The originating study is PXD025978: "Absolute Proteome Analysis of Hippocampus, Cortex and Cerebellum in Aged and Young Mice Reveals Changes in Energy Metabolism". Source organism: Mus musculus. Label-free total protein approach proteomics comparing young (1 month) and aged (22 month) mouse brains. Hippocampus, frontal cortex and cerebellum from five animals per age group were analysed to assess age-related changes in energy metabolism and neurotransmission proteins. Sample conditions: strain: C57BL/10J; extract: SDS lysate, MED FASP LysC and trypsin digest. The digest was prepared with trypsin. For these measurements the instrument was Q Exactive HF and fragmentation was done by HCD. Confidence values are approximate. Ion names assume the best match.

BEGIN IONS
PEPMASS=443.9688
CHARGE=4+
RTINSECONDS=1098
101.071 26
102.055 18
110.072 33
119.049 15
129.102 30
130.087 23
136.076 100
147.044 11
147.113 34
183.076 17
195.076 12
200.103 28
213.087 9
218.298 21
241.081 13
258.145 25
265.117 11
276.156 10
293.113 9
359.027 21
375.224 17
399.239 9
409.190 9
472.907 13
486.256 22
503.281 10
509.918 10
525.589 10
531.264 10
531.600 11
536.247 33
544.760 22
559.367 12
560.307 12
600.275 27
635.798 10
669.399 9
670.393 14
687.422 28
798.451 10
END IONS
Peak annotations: {"Y immonium": 136.076, "y1": 147.113, "b8++": 536.247, "H immonium": 110.072, "y1-H2O": 129.102, "QA internal": 200.103, "b9++": 600.275, "Q immonium": 101.071, "y2-H2O": 258.145, "y1-NH3": 130.087, "y4-NH3": 486.256, "E immonium": 102.055, "y3": 375.224, "a2": 265.117, "b10++": 635.798, "y4": 503.281, "y2": 276.156, "b2": 293.113}
Proposed peptide: YEEHVREQQAQVEK (near certain)
Formula: C75H117N23O27
Monoisotopic mass: 1771.8489 Da
Intensity explained: 61%
Cleavages seen: 7 of 13
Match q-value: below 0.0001
Species: Mus musculus
Precursor neutral mass: 1771.846 Da
Order not fixed by the main ion series: Y1-E2, E3-Q8